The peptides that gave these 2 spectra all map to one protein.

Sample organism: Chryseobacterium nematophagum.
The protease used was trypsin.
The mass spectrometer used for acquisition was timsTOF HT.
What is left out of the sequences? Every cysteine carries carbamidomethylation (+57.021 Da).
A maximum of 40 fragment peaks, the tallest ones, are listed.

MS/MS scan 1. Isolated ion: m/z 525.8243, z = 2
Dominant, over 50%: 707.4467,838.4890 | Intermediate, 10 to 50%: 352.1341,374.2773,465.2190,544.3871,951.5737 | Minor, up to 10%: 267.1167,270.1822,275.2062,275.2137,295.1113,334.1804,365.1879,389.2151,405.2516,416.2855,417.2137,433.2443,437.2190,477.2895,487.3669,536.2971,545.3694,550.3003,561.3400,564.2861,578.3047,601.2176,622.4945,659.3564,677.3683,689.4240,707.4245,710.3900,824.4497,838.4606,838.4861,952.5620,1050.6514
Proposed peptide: VLMYGIVKK (0.99)
Marked peaks:
mz,ion
267.1167,internal-MY-CO
270.1822,internal-GIV
275.2062,y(2)
295.1113,internal-MY
352.1341,internal-MYG
374.2773,y(3)
433.2443,internal-YGIV
465.2190,internal-LMYG
487.3669,y(4)
544.3871,y(5)
564.2861,b(5)
659.3564,b(6)-H2O
677.3683,b(6)
707.4467,y(6)
838.4861,y(7)
951.5737,y(8)

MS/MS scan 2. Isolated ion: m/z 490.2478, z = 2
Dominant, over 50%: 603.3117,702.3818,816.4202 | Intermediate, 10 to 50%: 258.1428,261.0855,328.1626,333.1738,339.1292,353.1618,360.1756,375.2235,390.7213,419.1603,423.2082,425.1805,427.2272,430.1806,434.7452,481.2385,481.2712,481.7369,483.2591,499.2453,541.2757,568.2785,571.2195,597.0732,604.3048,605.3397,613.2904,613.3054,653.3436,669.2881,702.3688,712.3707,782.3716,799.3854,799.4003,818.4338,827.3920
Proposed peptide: YNVNNVEK (0.99)
Marked peaks:
mz,ion
258.1428,y(2)-H2O
261.0855,b(2)-NH3
328.1626,internal-NVN
375.2235,y(3)
427.2272,internal-VNNV
481.2385,p-H2O^2+
481.7369,p-NH3^2+
603.3117,y(5)
702.3818,y(6)
799.4003,y(7)-NH3
816.4202,y(7)

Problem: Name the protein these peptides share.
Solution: Uncharacterized protein (D1632_04400, A0A3M7LFU8).

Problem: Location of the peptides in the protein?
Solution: YNVNNVEK (500-507), VLMYGIVKK (542-550).

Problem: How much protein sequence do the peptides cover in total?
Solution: Together they cover 17 out of 563 residues (3%).